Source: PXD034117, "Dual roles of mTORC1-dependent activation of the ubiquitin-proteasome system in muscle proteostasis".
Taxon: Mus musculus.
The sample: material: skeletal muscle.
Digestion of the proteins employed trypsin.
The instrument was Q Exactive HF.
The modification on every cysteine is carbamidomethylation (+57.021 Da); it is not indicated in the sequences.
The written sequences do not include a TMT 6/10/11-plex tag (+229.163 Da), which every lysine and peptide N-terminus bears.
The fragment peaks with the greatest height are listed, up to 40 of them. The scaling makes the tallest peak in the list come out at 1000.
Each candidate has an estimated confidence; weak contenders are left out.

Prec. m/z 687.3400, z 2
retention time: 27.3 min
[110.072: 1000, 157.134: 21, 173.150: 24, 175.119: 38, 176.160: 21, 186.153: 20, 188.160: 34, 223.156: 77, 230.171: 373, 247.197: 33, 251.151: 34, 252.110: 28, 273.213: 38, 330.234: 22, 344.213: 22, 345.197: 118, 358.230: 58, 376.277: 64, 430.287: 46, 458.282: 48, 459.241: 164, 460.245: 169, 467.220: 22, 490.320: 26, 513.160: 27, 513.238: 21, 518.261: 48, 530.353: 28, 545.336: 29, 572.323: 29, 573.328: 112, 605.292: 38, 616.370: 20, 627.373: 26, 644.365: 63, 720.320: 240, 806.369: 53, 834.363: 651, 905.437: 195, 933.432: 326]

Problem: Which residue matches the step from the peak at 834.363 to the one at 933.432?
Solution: Peak-to-peak difference 99.069; matches valine (V), residue mass 99.068.

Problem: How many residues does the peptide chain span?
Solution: Peptide length = 10 residues.

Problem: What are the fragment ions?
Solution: {"358.230": "b1", "518.261": "b2", "605.292": "b3", "720.320": "b4", "834.363": "b5", "933.432": "b6", "330.234": "a1", "806.369": "a5", "905.437": "a6", "223.156": "internal-HI-CO", "251.151": "internal-HI", "110.072": "imm H", "230.171": "tag ion"}

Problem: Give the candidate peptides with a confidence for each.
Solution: QCSDNVHIAT (confidence 95%)

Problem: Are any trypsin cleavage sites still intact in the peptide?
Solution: No missed sites.

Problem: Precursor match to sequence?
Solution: The m/z calculates to 687.3377, so the error is +3.4 ppm.

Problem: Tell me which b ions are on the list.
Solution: b1, b2, b3, b4, b5 and b6.

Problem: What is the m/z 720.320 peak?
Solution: At m/z 720.320 the ion is b4, which denotes the first 4 residues (QCSD), charge 1+.